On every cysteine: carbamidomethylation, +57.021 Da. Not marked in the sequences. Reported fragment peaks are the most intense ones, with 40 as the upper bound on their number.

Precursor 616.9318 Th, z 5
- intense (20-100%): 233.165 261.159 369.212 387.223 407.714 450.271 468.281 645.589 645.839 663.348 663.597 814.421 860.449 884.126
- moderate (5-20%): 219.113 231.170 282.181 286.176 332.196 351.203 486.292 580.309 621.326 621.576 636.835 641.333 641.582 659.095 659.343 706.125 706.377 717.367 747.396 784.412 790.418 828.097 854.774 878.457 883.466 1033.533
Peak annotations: y4+ (580.31); y5+ +H (717.37); y6+ +P (814.42); y6++ (407.71); y15++ (878.46); y19+++ (747.40); y21+++ +NQ (828.10); y22+++ +P (860.45); y23+++ +A (884.13); b2+ +LF (261.16); b3+ +A (332.20); a2+ (233.17)
Candidate: LFAVAPNQNLKEQGLRDIASTPHELYR - 90%
Modifications: none
Theoretical neutral mass: 3079.6203 Da
Intensity explained: 30%
Cleavages seen: 10 of 26
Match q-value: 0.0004
Source protein: Collagen alpha-2(VI) chain (COL6A2, P12110)
Residues whose order the peaks leave open: L1-F2, N7-Q8, N9-E12, Q13-T21, E24-R27

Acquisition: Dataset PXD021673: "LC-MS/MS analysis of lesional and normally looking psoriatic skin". Sample source (organism): Homo sapiens. Sample conditions: material: healthy skin; clinical group: healthy volunteer. The peptides result from digestion with trypsin. Acquisition details: instrument Q Exactive, fragmentation HCD.